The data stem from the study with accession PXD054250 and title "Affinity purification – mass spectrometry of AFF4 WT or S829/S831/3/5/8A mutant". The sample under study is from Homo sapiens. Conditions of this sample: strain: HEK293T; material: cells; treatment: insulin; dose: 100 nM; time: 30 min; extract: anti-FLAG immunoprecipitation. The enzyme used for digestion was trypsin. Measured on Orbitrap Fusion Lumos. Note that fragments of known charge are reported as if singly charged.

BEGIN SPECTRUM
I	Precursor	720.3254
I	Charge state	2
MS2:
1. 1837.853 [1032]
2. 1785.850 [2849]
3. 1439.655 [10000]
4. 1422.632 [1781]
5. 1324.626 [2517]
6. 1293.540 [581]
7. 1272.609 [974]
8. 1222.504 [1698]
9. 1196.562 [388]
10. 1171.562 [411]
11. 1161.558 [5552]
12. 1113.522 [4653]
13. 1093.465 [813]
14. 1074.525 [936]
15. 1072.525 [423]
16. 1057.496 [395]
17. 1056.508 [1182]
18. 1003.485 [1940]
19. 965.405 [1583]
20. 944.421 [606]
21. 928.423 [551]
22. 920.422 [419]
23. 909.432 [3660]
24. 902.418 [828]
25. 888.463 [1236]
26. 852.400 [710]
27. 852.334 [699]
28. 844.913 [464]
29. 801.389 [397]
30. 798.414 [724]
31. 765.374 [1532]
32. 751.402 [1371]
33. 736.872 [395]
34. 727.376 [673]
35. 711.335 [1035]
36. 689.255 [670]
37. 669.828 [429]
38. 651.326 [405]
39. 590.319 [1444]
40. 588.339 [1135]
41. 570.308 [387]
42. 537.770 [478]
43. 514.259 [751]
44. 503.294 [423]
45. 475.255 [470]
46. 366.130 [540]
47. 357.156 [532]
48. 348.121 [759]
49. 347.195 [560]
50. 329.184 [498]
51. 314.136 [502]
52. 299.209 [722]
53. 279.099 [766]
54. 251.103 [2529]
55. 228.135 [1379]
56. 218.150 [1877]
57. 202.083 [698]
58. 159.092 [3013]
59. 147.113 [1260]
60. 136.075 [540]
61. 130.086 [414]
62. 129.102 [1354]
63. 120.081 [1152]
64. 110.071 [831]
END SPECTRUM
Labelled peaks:
m/z 110.071: immonium H
m/z 129.102: y1-H2O
m/z 130.086: y1-NH3
m/z 136.075: immonium Y
m/z 147.113: y1
m/z 218.150: y2
m/z 251.103: a2
m/z 279.099: b2
m/z 329.184: y3-H2O
m/z 347.195: y3
m/z 348.121: b3-H2O
m/z 366.130: b3
m/z 475.255: y4
m/z 537.770: y9^2+
m/z 588.339: y5
m/z 689.255: b6
m/z 711.335: parent-H2O^2+
m/z 751.402: y6
m/z 888.463: y7
m/z 965.405: b8
m/z 1003.485: y8
m/z 1056.508: y9-H2O
m/z 1057.496: y9-NH3
m/z 1074.525: y9
m/z 1093.465: b9
m/z 1161.558: y10
m/z 1222.504: b10
m/z 1293.540: b11
m/z 1324.626: y11
m/z 1439.655: parent
Matches:
#1 N[Deamidated]YSADHYLQEAK (99%)
Formula: C63H90N16O23
Error: -0.2 ppm
Cleavages seen: 11 of 11
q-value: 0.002
From protein: AF4/FMR2 family member 4 (AFF4, Q9UHB7)
Order not shown by the fragments: none